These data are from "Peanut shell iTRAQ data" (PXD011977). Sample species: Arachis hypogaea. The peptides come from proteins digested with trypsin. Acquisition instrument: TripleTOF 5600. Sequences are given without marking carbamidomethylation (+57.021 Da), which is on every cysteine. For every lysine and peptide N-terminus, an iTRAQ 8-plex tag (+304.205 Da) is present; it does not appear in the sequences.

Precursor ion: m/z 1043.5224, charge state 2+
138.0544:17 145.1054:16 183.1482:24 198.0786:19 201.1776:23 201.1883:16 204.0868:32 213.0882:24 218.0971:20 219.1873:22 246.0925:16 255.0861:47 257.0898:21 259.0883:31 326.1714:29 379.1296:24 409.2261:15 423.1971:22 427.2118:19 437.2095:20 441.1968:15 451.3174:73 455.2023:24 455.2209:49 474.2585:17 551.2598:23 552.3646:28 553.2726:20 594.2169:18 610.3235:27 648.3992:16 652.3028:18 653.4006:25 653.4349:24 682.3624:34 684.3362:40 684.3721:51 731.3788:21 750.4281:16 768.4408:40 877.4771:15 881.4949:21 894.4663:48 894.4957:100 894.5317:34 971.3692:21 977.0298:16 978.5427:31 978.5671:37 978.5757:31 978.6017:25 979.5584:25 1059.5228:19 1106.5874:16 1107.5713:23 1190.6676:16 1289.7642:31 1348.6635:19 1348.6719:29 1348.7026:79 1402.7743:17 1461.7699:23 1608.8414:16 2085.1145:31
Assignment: SYEPLPDLEIFVNMD (90%)
Modified residues: only the fixed ones
Formula: C88[13C]7H144N19[15N]O30S
Theoretical neutral mass: 2085.0283 Da
Share of listed intensity explained: 15%
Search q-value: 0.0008
Measured neutral mass: 2085.030 Da
Stretches of unproven order: S1-L5, P6-D7, L8-E9, N13-D15
Identified fragments: 379.1296 is y3; 894.4957 is b5; 1106.5874 is b7; 1348.7026 is b9; 1461.7699 is b10; 1608.8414 is b11